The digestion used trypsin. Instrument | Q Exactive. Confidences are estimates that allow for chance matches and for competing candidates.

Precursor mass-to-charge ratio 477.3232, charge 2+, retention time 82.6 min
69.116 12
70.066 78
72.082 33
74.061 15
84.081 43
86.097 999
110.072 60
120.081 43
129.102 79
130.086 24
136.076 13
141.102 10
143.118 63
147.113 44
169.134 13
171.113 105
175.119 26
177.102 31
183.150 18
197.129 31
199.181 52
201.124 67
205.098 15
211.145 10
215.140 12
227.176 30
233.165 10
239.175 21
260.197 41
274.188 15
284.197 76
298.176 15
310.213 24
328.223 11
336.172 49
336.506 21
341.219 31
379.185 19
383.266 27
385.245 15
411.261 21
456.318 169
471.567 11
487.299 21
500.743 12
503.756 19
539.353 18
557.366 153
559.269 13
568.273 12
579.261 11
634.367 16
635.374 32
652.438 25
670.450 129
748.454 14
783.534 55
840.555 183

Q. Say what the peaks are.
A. 147.113 y1; 260.197 y2; 456.318 y4; 557.366 y5; 670.450 y6; 783.534 y7; 840.555 y8; 171.113 b2; 284.197 b3; 129.102 y1-H2O; 130.086 y1-NH3; 539.353 y5-H2O; 652.438 y6-H2O; 383.266 y7-H2O^2+; 143.118 a2; 169.134 internal PV-CO; 197.129 internal PV; 199.181 internal LL-CO; 215.140 internal LT; 227.176 internal LL; 298.176 internal TPV; 310.213 internal PVL; 328.223 internal LLT; 385.245 internal GLLT; 411.261 internal LTPV; 70.066 immonium P; 72.082 immonium V; 74.061 immonium T; 84.081 immonium K-NH3; 86.097 immonium L/I

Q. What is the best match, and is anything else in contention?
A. LGLLTPVLK
Chance of being right: 0.99

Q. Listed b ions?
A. b2 and b3.